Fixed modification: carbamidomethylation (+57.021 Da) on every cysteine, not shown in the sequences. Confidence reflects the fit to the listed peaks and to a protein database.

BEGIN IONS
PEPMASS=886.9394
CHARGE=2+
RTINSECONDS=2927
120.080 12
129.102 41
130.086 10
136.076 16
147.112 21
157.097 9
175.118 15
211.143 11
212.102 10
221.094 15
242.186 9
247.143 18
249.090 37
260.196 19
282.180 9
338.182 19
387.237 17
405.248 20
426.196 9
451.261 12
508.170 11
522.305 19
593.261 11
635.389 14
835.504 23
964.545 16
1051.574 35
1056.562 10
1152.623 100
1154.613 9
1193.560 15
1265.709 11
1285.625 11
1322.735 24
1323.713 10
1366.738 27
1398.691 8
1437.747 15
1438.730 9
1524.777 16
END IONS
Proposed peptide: M(+15.99)TSDGITSESLLAIYR
How sure: almost certain
Formula: C75H125N19O28S
Error: -1.1 ppm
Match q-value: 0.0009
Precursor neutral mass: 1771.864 Da
Order not fixed by the main ion series: M1-T2, S10-L11
Fragment annotation:
y1+: 175.118
y2+: 338.182
y3+: 451.261
y4+: 522.305
y5+: 635.389
y7+: 835.504
y8+: 964.545
y9+: 1051.574
y10+: 1152.623
y11+: 1265.709
y12+: 1322.735
y13+: 1437.747
y14+: 1524.777
b2+: 249.090
b5+: 508.170
a2+: 221.094
Y immonium: 136.076

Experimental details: Peptides were produced with trypsin as the protease. Note that the instrument was Q Exactive HF-X.